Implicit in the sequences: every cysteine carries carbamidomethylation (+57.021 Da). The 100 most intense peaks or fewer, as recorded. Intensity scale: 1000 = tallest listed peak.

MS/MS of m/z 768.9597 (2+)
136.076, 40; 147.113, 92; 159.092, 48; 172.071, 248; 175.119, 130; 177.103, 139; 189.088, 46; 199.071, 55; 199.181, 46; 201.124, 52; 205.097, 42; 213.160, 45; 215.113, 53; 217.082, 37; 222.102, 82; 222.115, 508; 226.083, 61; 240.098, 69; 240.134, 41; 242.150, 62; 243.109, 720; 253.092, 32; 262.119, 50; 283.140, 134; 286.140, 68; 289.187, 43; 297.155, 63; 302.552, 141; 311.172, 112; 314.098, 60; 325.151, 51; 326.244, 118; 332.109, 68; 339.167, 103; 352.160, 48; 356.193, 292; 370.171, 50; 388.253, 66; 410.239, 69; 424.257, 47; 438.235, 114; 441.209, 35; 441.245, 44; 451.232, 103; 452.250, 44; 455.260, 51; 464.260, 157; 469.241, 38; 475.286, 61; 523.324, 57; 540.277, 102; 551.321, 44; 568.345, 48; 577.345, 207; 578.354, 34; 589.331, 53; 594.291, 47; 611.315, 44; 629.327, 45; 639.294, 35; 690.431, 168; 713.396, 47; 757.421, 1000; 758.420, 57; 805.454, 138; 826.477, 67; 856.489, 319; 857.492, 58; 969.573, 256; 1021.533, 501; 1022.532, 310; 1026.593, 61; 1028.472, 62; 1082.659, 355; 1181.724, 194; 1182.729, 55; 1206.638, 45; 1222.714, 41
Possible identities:
1. NGALVLLVPANSVAAK	confident, 99%
Modified residues: none
Theoretical neutral mass: 1535.9035 Da
Precursor error: +0.9 ppm
Backbone bonds with an ion: 12 of 15
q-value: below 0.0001
Source protein: PDZ domain-containing protein (KK1_037839, A0A151REG7)
Organism: Cajanus cajan
Order not shown by the fragments: N1-G2, P9-A10
Fragment annotation:
- 147.11: y1
- 172.07: b2
- 201.12: y2-17
- 213.16: int LV
- 215.11: a3
- 226.08: b3-17
- 242.15: int GAL
- 243.11: b3
- 283.14: int PAN
- 289.19: y3
- 326.24: int LVL
- 339.17: b4-17
- 356.19: b4
- 370.17: int PANS
- 388.25: y4
- 438.24: b5-17
- 455.26: b5
- 469.24: int PANSV
- 475.29: y5
- 540.28: int PANSVA
- 551.32: b6-17
- 568.35: b6
- 589.33: y6
- 757.42: y8
- 758.42: y8 iso1
- 856.49: y9
- 857.49: y9 iso1
- 969.57: y10
- 1082.66: y11
- 1181.72: y12
- 1182.73: y12 iso1

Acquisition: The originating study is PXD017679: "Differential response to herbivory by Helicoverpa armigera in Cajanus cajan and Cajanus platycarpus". Biological source: Cajanus cajan. The sample: material: leaf. The protease used was trypsin. Spectra were acquired on Q Exactive HF.